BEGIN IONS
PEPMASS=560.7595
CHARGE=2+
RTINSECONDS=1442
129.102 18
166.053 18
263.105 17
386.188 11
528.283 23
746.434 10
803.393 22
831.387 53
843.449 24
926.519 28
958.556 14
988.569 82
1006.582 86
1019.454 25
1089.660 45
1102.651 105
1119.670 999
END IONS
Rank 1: TPQFWPTPM(ox), 90%
Calculated monoisotopic mass: 1119.5059 Da
Precursor mass error: -1.3 ppm
Intensity explained: 4%
Bond coverage: 3 of 8
Source protein: Spermatogenesis-associated protein 31C2 (SPATA31C2, B4DYI2)
Position in protein: 340-348
Protein's organism: Homo sapiens
Observed mass: 1119.504 Da
Peak labels: {"1019.454": "y8", "166.053": "y1", "263.105": "y2"}

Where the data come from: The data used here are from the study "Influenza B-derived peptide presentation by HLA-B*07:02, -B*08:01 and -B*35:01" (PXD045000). The sample material stems from Homo sapiens. The sample: strain: C1R.B*07:02; material: B-lymphoblastoid cells; genotype: transfected with HLA-B*07:02; treatment: uninfected; extract: HLA class I peptides immunopurified with W6/32 antibody; fraction: pool 5. Protease treatment was omitted before the peptides were measured. Instrument for these spectra: Q Exactive.